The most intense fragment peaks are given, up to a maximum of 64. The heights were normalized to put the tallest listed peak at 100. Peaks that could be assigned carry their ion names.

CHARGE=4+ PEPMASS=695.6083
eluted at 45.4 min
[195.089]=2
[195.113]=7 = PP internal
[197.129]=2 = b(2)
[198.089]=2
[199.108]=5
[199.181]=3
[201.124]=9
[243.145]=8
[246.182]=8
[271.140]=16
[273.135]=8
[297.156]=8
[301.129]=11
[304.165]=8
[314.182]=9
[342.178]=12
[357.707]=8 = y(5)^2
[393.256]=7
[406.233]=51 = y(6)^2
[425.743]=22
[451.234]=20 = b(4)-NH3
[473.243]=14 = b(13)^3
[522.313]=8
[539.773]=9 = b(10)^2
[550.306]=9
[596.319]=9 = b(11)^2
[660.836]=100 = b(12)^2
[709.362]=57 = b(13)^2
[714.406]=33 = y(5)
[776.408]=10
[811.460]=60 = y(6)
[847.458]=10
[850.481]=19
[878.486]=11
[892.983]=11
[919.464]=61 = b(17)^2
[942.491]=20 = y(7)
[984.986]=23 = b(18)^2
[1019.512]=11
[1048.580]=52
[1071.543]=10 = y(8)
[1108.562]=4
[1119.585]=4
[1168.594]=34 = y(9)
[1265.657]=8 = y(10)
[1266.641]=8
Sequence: VPDRGGRPNEIEPPPPEMPPWQKR (0.90)
Mods: none | Calculated monoisotopic mass: 2778.4024 Da | Precursor mass error: +0.6 ppm | Bond coverage: 11 of 23 | Observed mass: 2778.404 Da | Stretches of unproven order: V1-P2, D3-E10, P20-R24

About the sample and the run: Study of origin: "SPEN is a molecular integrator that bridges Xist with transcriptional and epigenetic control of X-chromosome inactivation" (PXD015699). Sample origin: Mus musculus. The sample: material: nuclear extract; extract: GFP-trap immunoprecipitate. The digesting enzyme was trypsin. Fragmentation by HCD; spectra measured on Q Exactive HF-X.